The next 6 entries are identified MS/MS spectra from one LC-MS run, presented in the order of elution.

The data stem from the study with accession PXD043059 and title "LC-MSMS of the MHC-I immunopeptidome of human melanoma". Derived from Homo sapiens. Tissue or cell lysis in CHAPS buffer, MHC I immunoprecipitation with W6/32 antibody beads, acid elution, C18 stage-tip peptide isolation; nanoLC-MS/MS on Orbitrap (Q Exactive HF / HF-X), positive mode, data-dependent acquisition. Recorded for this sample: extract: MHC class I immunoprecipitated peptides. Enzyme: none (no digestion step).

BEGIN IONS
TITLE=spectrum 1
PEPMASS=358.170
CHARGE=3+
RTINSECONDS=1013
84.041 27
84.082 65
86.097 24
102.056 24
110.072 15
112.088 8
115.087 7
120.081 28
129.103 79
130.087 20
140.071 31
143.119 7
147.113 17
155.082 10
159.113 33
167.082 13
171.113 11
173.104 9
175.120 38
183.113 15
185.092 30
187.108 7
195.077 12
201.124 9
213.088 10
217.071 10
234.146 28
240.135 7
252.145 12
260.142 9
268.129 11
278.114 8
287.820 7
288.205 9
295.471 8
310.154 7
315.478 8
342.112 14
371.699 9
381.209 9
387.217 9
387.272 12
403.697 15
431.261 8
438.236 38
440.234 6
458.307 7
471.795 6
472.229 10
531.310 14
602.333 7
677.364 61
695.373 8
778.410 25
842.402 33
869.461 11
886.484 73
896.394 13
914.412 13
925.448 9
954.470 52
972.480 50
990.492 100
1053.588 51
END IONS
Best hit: ETM(ox)EKGFSK
Estimated confidence: very strong
Chemical formula: C45H73N11O17S
Explained intensity: 35%
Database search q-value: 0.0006
Measured neutral mass: 1071.488 Da
Ion assignments:
y1-H2O 129.103
immonium K-NH3 84.082
y6-H2O 677.364
y4 438.236
y7 842.402
immonium F 120.081
y2 234.146
y7-CH4SO 778.410
a1 102.056
y1-NH3 130.087
y1 147.113
y8^2 472.229
b2-H2O 213.088
y3 381.209
y8-H2O 925.448
y6 695.373
y8-CH4SO^2 440.234

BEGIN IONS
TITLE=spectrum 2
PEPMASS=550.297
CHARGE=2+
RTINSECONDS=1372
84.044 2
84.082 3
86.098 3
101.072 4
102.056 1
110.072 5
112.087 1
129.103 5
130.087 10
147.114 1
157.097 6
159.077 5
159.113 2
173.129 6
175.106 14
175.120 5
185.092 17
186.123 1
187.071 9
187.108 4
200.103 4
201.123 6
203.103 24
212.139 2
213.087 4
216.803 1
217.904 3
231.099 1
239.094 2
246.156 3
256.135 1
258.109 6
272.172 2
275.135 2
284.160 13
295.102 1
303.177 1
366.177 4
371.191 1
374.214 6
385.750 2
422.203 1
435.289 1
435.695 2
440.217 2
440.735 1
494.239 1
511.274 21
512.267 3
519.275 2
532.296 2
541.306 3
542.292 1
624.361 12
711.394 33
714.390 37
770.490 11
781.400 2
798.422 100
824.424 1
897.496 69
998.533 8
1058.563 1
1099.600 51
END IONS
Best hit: TTVSSLHQAR
Estimated confidence: very strong
Chemical formula: C45H78N16O16
Explained intensity: 66%
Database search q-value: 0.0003
Measured neutral mass: 1098.579 Da
Ion assignments:
y7 798.422
y8 897.496
y6 711.394
b2 203.103
y4 511.274
b2-H2O 185.092
a2 175.106
b3-H2O 284.160
y5 624.361
y9 998.533
internal TV 201.123
y3 374.214
internal TV-CO 173.129
immonium H 110.072
y1 175.120
immonium Q 101.072
internal VS 187.108
internal QA 200.103
y2 246.156
immonium L/I 86.098
immonium Q-NH3 84.044
y7-NH3 781.400
internal VS-CO 159.113
y4-NH3 494.239
immonium R-NH3 112.087
y8-NH3^2 440.735
b4-H2O 371.191

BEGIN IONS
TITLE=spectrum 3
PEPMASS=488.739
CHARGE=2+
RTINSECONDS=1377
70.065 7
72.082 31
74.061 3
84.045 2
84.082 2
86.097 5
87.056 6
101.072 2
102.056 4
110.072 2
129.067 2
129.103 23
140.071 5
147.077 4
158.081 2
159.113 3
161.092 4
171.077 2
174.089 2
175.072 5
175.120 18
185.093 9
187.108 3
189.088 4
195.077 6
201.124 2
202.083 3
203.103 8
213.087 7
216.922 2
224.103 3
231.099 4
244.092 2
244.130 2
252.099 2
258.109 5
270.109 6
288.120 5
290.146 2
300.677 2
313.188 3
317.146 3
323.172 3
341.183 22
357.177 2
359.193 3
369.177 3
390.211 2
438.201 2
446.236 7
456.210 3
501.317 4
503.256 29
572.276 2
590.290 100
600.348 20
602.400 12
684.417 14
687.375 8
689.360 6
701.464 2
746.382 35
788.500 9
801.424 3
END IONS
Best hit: ETGVSGGVDR
Estimated confidence: very strong
Chemical formula: C38H65N13O17
Explained intensity: 56%
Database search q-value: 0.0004
Measured neutral mass: 975.463 Da
Ion assignments:
y6 590.290
y8 746.382
immonium V 72.082
y5 503.256
y1 175.120
a2 203.103
y4 446.236
b2-H2O 213.087
b3-H2O 270.109
y7 689.360
b3 288.120
b2 231.099
a1 102.056
internal SGG 202.083
immonium T 74.061
internal VS 187.108
b4-H2O 369.177
b5-H2O 456.210
internal VS-CO 159.113
y6-H2O 572.276
immonium E-H2O 84.045
y2 290.146
internal GVS 244.130
Further peaks fit a co-eluting peptide: SSNSPISQR (2+), giving b2 175.072, y3 390.211, y5 600.348, y6 687.375, y7 801.424

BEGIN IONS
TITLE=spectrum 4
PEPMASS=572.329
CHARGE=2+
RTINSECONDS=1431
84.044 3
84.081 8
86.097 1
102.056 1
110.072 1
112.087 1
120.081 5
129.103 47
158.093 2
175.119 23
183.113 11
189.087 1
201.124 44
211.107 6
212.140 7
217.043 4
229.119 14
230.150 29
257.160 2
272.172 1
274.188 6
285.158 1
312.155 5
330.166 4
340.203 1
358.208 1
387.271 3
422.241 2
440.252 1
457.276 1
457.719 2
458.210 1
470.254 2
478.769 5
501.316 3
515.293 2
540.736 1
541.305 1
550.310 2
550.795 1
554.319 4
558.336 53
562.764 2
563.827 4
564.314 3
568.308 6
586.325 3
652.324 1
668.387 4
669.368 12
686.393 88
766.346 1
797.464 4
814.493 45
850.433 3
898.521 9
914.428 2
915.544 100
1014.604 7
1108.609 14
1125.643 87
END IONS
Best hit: EVTKQGNIVR
Estimated confidence: very strong
Chemical formula: C48H86N16O16
Explained intensity: 70%
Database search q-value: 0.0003
Measured neutral mass: 1142.643 Da
Ion assignments:
y8 915.544
y6 686.393
y5 558.336
y7 814.493
a2 201.124
internal TK 230.150
y1 175.119
b2 229.119
y6-NH3 669.368
y8-NH3 898.521
immonium K-NH3 84.081
internal TK-H2O 212.140
y9 1014.604
b5-H2O 568.308
b2-H2O 211.107
y2 274.188
b3-H2O 312.155
y7-NH3 797.464
b3 330.166
y4 501.316
y3 387.271
immonium E-H2O 84.044
b5 586.325
y2-NH3 257.160
y1-NH3 158.093
immonium L/I 86.097
b4-H2O 440.252
internal TKQ 358.208
a1 102.056
y5-NH3 541.305
internal VTKQ 457.276
immonium R-NH3 112.087
internal GNI 285.158

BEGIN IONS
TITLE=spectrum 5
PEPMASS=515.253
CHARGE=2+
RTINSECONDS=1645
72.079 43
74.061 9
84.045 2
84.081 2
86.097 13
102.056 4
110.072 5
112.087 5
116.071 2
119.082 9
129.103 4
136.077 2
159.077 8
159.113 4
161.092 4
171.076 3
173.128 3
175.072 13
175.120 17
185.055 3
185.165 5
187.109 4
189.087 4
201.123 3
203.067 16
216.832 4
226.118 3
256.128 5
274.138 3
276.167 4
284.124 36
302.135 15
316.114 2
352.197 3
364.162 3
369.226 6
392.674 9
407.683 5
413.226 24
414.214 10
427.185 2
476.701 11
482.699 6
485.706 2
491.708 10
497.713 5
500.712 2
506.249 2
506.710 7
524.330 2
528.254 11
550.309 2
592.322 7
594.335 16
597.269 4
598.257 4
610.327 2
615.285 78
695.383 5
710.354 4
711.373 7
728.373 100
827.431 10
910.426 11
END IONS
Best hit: DSVLSDHTR
Estimated confidence: very strong
Chemical formula: C41H68N14O17
Explained intensity: 69%
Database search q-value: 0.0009
Measured neutral mass: 1028.491 Da
Ion assignments:
y6 728.373
y5 615.285
immonium V 72.079
b3-H2O 284.124
y3 413.226
y1 175.120
b2 203.067
b3 302.135
a2 175.072
immonium L/I 86.097
y4 528.254
y7 827.431
immonium T 74.061
immonium H 110.072
immonium R-NH3 112.087
y6-H2O 710.354
internal SV-CO 159.113
y2 276.167
y5-H2O 597.269
internal SV 187.109
y5-NH3 598.257
internal LS 201.123
a3 274.138
internal LS-CO 173.128
b2-H2O 185.055
parent-H2O^2 506.249

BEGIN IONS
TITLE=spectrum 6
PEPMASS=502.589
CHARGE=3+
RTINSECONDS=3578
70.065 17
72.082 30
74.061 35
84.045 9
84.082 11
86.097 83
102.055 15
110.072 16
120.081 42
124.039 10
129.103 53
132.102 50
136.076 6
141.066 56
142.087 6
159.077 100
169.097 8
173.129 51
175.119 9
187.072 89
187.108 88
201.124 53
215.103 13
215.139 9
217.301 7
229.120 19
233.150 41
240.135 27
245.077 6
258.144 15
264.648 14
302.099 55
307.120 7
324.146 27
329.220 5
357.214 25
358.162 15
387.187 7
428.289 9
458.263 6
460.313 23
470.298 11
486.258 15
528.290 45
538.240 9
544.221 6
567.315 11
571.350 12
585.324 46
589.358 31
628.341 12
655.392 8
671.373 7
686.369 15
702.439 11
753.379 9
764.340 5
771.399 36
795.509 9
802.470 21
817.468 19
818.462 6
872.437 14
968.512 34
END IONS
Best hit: DVWHPELTPQQR
Estimated confidence: strong
Chemical formula: C67H100N20O20
Explained intensity: 28%
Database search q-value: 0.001
Measured neutral mass: 1504.745 Da
Ion assignments:
a2 187.108
immonium L/I 86.097
y4 528.290
immonium T 74.061
y8 968.512
immonium V 72.082
immonium P 70.065
immonium H 110.072
immonium E 102.055
y4^2 264.648
b2 215.103
b4 538.240
parent^2 753.379
y1 175.119
immonium E-H2O 84.045
b6 764.340